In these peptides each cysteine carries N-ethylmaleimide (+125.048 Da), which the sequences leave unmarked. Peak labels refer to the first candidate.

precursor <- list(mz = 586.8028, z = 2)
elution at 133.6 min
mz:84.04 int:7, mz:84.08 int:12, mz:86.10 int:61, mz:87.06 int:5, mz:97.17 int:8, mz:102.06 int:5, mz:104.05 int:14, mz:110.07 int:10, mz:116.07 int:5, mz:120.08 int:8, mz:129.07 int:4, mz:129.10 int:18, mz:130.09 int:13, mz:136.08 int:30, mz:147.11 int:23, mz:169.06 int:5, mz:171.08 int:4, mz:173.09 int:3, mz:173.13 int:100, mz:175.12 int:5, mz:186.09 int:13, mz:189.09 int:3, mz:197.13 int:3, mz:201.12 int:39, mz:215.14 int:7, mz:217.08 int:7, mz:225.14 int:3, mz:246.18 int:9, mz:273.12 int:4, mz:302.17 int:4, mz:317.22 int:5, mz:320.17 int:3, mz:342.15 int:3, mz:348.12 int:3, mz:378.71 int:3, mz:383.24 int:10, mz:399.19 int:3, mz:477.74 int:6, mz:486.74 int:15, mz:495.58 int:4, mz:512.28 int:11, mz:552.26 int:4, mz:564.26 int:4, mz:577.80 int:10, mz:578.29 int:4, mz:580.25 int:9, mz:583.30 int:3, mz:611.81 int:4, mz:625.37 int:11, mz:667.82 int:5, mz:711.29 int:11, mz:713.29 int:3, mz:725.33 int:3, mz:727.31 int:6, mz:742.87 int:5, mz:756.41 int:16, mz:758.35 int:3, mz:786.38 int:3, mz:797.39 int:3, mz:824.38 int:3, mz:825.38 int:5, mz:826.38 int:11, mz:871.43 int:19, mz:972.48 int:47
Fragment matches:
147.11,y1
246.18,y2
383.24,y3
512.28,y4
625.37,y5
756.41,y6
378.71,y6++
871.43,y7
972.48,y8
486.74,y8++
201.12,b2
302.17,b3
129.10,y1-H2O
130.09,y1-NH3
477.74,y8-H2O++
399.19,b4-H2O
173.13,a2
577.80,precursor-H2O++
578.29,precursor-NH3++
189.09,internal TD-CO
197.13,internal LT-H2O
215.14,internal LT
217.08,internal TD
348.12,internal TDM
84.04,immonium E-H2O
84.08,immonium K-NH3
86.10,immonium L/I
102.06,immonium E
104.05,immonium M
110.07,immonium H
Best candidate: SLTDMLEHVK
Assignment confidence: confident
PTMs: none | Elemental formula: C50H85N13O17S | Precursor error: +0.3 ppm | Share of listed intensity explained: 71% | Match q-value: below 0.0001 | Species: Drosophila melanogaster | Residues whose order the peaks leave open: S1-L2

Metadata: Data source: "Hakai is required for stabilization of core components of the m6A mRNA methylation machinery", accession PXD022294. The specimen is from Drosophila melanogaster. Proteins were proteolysed with trypsin. Instrument = Q Exactive Plus; fragmentation = HCD.